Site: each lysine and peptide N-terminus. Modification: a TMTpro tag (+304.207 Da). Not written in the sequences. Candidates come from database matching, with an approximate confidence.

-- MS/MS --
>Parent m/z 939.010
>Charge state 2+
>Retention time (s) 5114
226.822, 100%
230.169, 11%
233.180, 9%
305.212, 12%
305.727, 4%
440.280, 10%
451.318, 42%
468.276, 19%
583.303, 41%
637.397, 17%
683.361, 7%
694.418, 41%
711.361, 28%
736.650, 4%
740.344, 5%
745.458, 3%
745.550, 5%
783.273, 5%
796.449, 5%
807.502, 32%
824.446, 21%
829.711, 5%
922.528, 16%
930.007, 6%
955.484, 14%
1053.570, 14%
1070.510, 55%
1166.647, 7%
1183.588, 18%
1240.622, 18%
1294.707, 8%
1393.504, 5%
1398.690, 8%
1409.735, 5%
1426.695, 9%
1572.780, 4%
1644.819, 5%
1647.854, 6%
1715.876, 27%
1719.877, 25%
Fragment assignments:
  451.318 y1 +K
  637.397 y2 +W
  694.418 y3 +G
  807.502 y4 +L
  922.528 y5 +D
  1053.570 y6 +M
  1166.647 y7 +L
  1294.707 y8 +Q
  1409.735 y9 +D
  468.276 b1 +Y
  583.303 b2 +D
  711.361 b3 +Q
  824.446 b4 +L
  955.484 b5 +M
  1070.510 b6 +D
  1183.588 b7 +L
  1240.622 b8 +G
  1426.695 b9 +W
  440.280 a1
  683.361 a3
  796.449 a4
  1398.690 a9
  930.007 precursor-H2O++
  305.212 tag ion
Assignment: YDQLMDLGWK
P(correct): 99%
Modifications: only the fixed ones
Formula: C74[13C]14H135N15[15N]4O23S
Cleavages seen: 9 of 9
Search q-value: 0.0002
From protein: NADH-quinone oxidoreductase subunit H (nuoH, Q6MGN3)
Residues: 354-363
Residues the ladder does not order: none

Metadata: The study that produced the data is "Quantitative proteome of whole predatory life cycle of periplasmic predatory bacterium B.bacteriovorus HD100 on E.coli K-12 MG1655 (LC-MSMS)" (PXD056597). The analysed material came from Bdellovibrio bacteriovorus HD100. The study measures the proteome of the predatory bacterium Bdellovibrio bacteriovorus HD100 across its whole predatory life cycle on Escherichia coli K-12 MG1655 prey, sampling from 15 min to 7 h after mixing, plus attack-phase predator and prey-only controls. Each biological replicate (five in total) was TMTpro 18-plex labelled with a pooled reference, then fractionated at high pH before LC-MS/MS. Proteolysis was carried out with trypsin. MS instrument: Orbitrap Fusion Lumos.